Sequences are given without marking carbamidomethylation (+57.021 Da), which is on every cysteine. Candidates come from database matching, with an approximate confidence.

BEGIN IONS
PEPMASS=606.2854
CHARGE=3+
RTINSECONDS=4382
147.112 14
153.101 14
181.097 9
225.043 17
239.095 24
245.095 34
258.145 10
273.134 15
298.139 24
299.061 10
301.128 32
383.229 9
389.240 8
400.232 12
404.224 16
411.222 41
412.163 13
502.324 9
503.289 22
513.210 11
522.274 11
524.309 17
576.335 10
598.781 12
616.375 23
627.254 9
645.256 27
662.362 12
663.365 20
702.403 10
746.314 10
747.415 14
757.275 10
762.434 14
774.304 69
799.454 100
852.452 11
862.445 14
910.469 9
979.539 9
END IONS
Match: HYETNEPM(+15.99)PAELIEK
Match confidence: 0.99
Chemical formula: C79H121N19O28S; Mass error: -0.3 ppm; Matched intensity: 64%; Backbone bonds with an ion: 8 of 14; Organism: Bdellovibrio bacteriovorus; Neutral mass: 1815.834 Da; Stretches of unproven order: H1-Y2, E3-N5, P7-M8, A10-E11, I13-E14
Peak labels: 147.112 is y1, 389.240 is y3, 502.324 is y4, 702.403 is y6, 799.454 is y7, 400.232 is y7 2+, 522.274 is y9 2+, 301.128 is b2, 645.256 is b5, 774.304 is b6, 258.145 is y2-H2O, 979.539 is y9-CH4SO, 412.163 is b3-H2O, 513.210 is b4-H2O, 627.254 is b5-H2O, 757.275 is b6-NH3, 273.134 is a2, 245.095 is internal PM(+15.99), 298.139 is internal PAE, 411.222 is internal PAEL, 524.309 is internal PAELI

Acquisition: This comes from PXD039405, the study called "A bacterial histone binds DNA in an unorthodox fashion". Conditions of this sample: organism: Bdellovibrio bacteriovorus; material: cells; extract: whole cell extract; method: Q Exactive, HCD, 120 min gradient. Protease used: trypsin. Fragmentation by HCD.